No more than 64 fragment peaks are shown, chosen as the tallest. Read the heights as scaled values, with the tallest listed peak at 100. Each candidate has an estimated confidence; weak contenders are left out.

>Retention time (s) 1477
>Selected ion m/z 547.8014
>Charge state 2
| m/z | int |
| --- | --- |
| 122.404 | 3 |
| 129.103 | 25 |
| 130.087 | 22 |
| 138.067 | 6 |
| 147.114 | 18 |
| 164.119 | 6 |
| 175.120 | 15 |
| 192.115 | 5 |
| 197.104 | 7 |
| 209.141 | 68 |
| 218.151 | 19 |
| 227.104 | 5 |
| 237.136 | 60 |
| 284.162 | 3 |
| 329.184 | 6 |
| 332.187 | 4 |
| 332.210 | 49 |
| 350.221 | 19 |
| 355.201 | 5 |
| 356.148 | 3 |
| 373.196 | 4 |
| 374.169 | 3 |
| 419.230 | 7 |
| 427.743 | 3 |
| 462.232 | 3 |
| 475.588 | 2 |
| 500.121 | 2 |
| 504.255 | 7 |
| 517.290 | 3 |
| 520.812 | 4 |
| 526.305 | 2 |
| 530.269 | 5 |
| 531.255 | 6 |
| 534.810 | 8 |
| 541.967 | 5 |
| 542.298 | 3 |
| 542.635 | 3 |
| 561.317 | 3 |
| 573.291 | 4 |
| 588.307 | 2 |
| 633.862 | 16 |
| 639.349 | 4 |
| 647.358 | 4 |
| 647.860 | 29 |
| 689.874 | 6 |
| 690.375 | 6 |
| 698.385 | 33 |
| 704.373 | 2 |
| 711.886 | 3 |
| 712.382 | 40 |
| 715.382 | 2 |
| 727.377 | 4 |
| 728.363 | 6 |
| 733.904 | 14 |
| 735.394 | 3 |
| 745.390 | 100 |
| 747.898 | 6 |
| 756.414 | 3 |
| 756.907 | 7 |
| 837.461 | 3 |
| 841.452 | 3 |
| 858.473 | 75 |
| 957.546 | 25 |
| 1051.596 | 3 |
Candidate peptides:
  HVIPSVASER: confident, 99%
Molecular formula: C47H79N15O15
Error: +0.2 ppm
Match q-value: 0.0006
Taxon: Trichoplusia ni
Measured neutral mass: 1093.588 Da
Explained peaks: 175.120 -> y1+, 209.141 -> a2+, 237.136 -> b2+, 284.162 -> internal PSV, 332.210 -> b3-H2O+, 350.221 -> b3+, 355.201 -> internal PSVA, 373.196 -> y7++, 374.169 -> y3-NH3+, 462.232 -> y4+, 727.377 -> y7-H2O+, 728.363 -> y7-NH3+, 745.390 -> y7+, 841.452 -> y8-NH3+, 858.473 -> y8+, 957.546 -> y9+

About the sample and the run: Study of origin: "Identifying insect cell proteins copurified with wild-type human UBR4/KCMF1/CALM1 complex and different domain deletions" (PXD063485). Taxonomy: Trichoplusia ni. Sample details: strain: High Five cells; material: purified recombinant human UBR4/KCMF1/CALM1 complex with copurified insect proteins; extract: HisTrap affinity and size-exclusion purification. The proteins had been digested by trypsin. Setup: Orbitrap Exploris 480, HCD.